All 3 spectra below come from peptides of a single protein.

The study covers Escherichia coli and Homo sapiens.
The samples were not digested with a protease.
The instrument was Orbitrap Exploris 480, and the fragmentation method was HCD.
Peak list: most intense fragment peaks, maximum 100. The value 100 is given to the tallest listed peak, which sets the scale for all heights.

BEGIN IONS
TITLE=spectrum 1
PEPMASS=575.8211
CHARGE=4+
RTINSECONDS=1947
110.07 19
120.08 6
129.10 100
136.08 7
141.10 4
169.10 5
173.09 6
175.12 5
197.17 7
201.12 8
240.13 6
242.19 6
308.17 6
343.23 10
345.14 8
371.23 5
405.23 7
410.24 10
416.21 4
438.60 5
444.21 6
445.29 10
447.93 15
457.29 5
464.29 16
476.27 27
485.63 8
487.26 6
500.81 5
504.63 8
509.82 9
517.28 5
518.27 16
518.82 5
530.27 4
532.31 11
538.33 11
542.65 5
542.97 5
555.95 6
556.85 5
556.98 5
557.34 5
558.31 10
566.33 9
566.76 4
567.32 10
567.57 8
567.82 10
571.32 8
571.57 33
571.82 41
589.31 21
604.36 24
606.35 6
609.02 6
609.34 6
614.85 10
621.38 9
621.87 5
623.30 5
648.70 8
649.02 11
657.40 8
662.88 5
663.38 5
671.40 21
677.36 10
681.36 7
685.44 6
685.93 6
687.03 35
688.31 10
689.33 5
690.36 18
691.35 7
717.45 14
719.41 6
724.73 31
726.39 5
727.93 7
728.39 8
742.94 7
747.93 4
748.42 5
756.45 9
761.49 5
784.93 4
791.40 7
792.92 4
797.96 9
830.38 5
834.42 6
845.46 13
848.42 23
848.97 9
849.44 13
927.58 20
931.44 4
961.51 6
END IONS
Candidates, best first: {"KLDSEDKDKEGKPLLKAVMR": "near certain, 99%"}
What each peak is: 175.12: y1 +R, 405.23: y3 +VM, 476.27: y4 +A, 604.36: y5 +K, 717.45: y6 +L, 927.58: y8 +PL, 464.29: y8²⁺, 556.85: y10²⁺ +GK, 621.38: y11²⁺ +E, 457.29: y12³⁺ +K, 742.94: y13²⁺ +D, 538.33: y14³⁺ +K, 648.70: y17³⁺ +SED, 687.03: y18³⁺ +D, 724.73: y19³⁺ +L, 242.19: b2 +KL, 688.31: b6, 931.44: b8 +KD, 530.27: b9²⁺ +K, 623.30: b11²⁺ +EG, 848.97: b15²⁺, 609.02: b16³⁺ +K, 571.32: p-H2O⁴⁺, 571.57: p-NH3⁴⁺, 571.82: p-NH3⁴⁺+i

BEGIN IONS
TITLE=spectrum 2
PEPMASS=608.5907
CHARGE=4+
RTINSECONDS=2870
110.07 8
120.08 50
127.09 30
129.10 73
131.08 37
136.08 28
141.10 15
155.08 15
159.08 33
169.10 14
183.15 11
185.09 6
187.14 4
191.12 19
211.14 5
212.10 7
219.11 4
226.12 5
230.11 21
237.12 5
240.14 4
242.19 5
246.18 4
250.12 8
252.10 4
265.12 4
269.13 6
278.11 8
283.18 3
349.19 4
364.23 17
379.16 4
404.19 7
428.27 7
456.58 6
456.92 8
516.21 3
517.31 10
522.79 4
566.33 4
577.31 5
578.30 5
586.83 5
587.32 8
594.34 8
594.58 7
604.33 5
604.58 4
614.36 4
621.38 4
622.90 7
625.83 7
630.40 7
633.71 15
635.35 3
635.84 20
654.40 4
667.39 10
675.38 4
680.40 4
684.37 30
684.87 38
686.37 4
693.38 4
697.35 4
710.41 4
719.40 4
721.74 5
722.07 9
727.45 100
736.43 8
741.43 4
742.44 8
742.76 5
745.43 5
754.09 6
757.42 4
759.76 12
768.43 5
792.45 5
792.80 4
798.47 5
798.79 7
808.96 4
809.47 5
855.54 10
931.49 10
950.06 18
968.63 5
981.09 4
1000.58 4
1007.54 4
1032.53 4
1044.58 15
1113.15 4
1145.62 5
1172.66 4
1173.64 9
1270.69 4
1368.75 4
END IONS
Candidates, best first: {"GPNYTPGKKEDLYLKPIQRTI": "near certain, 99%"}
What each peak is: 517.31: y4, 630.40: y5 +I, 727.45: y6 +P, 364.23: y6²⁺, 855.54: y7 +K, 428.27: y7²⁺, 968.63: y8 +L, 622.90: y10²⁺ +LY, 680.40: y11²⁺ +D, 950.06: y16²⁺, 633.71: y16³⁺, 1000.58: y17²⁺ +T, 667.39: y17³⁺, 721.74: y18³⁺ +Y, 759.76: y19³⁺ +N, 594.34: y20⁴⁺ +P, 155.08: b2 +GP, 269.13: b3 +N, 252.10: b3-NH3, 516.21: b5-NH3, 127.09: a2, 604.33: p-NH3⁴⁺, 283.18: PGK internal, 379.16: NYT internal, 136.08: immonium Y, 604.58: p-NH3⁴⁺+i, 722.07: y18³⁺+i

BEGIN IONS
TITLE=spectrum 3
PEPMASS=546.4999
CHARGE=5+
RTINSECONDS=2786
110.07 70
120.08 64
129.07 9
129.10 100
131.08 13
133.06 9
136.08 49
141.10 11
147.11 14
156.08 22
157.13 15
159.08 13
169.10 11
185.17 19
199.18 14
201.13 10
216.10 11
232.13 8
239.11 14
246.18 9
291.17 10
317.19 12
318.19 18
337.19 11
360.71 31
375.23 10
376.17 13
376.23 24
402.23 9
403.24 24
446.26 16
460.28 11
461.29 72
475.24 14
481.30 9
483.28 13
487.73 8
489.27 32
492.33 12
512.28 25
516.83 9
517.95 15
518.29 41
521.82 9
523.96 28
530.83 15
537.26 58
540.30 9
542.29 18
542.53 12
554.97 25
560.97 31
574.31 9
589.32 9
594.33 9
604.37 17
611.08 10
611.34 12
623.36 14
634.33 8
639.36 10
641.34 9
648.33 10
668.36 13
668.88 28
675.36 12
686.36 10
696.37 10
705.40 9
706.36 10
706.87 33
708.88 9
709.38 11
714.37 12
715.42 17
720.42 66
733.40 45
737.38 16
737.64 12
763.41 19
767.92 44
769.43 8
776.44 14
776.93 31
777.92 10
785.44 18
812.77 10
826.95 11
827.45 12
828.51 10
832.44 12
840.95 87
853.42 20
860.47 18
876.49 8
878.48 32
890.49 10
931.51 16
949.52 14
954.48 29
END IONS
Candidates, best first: {"VLNRKRGHVFEESQVAGTPMFVVK": "near certain, 99%"}
What each peak is: 147.11: y1 +K, 246.18: y2 +V, 492.33: y4 +FV, 623.36: y5 +M, 720.42: y6 +P, 360.71: y6²⁺, 878.48: y8 +GT, 949.52: y9 +A, 481.30: b8²⁺, 530.83: b9²⁺ +V, 604.37: b10²⁺ +F, 403.24: b10³⁺, 668.88: b11²⁺ +E, 446.26: b11³⁺, 733.40: b12²⁺ +E, 489.27: b12³⁺, 776.93: b13²⁺ +S, 518.29: b13³⁺, 840.95: b14²⁺ +Q, 560.97: b14³⁺, 890.49: b15²⁺ +V, 129.10: y1-H2O, 402.23: y7-H2O²⁺, 860.47: y8-H2O, 931.51: y9-H2O, 521.82: b9-H2O²⁺, 767.92: b13-H2O²⁺, 832.44: b14-NH3²⁺, 185.17: a2, 129.07: AG internal, 131.08: GT-CO internal, 159.08: GT internal, 216.10: SQ internal, 376.17: PMF internal, 475.24: PMFV internal, 574.31: PMFVV internal, 110.07: immonium H, 120.08: immonium F

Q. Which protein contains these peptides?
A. Elongation factor 2 (EEF2, P13639, Homo sapiens).

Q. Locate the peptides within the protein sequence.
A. KLDSEDKDKEGKPLLKAVMR (322-341), GPNYTPGKKEDLYLKPIQRTI (431-451), VLNRKRGHVFEESQVAGTPMFVVK (762-785).

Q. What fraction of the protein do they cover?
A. The protein has 858 residues and they cover 65 of them (8%).